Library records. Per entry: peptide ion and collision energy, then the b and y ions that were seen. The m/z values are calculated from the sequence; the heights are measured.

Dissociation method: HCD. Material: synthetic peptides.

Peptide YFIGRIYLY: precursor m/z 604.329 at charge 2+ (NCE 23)
-----
m/z=897.519 y=100 label=y7
m/z=311.139 y=65 label=b2
m/z=182.081 y=48 label=y1
m/z=1026.577 y=47 label=b8
m/z=784.435 y=45 label=y6
m/z=913.493 y=45 label=b7
m/z=295.165 y=27 label=y2
m/z=513.792 y=26 label=b8++
m/z=457.250 y=20 label=b7++
m/z=750.430 y=13 label=b6
m/z=1044.588 y=12 label=y8
m/z=449.263 y=9 label=y7++
m/z=424.223 y=7 label=b3
m/z=637.346 y=4 label=b5
m/z=458.229 y=4 label=y3
m/z=522.797 y=3 label=y8++
m/z=727.414 y=2 label=y5
m/z=375.719 y=1 label=b6++
m/z=571.313 y=1 label=y4
m/z=481.245 y=1 label=b4
-----

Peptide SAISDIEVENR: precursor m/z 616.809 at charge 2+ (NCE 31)
-----
m/z=961.458 y=100 label=y8
m/z=646.315 y=44 label=y5
m/z=874.427 y=34 label=y7
m/z=759.400 y=31 label=y6
m/z=159.076 y=24 label=b2
m/z=517.273 y=22 label=y4
m/z=272.160 y=21 label=b3
m/z=418.204 y=13 label=y3
m/z=289.162 y=11 label=y2
m/z=1074.543 y=11 label=y9
m/z=474.219 y=9 label=b5
m/z=175.119 y=8 label=y1
m/z=359.193 y=6 label=b4
m/z=944.457 y=4 label=b9
m/z=537.775 y=3 label=y9++
m/z=716.346 y=2 label=b7
m/z=587.304 y=2 label=b6
-----

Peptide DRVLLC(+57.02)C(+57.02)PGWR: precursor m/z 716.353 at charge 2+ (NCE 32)
-----
m/z=658.839 y=100 label=y10++
m/z=835.334 y=14 label=y6
m/z=175.119 y=14 label=y1
m/z=948.418 y=13 label=y7
m/z=1061.502 y=12 label=y8
m/z=1160.570 y=10 label=y9
m/z=515.273 y=10 label=y4
m/z=917.433 y=9 label=b7
m/z=1071.507 y=8 label=b9
m/z=272.135 y=8 label=b2
m/z=675.303 y=6 label=y5
m/z=757.403 y=5 label=b6
m/z=597.372 y=5 label=b5
m/z=1257.587 y=4 label=b10
m/z=484.288 y=3 label=b4
m/z=371.204 y=2 label=b3
m/z=629.297 y=1 label=b10++
m/z=361.198 y=1 label=y2
m/z=459.220 y=1 label=b7++
m/z=418.220 y=1 label=y3
m/z=379.205 y=1 label=b6++
m/z=536.257 y=1 label=b9++
m/z=531.255 y=1 label=y8++
m/z=474.713 y=1 label=y7++
m/z=580.789 y=1 label=y9++
m/z=1014.486 y=1 label=b8
-----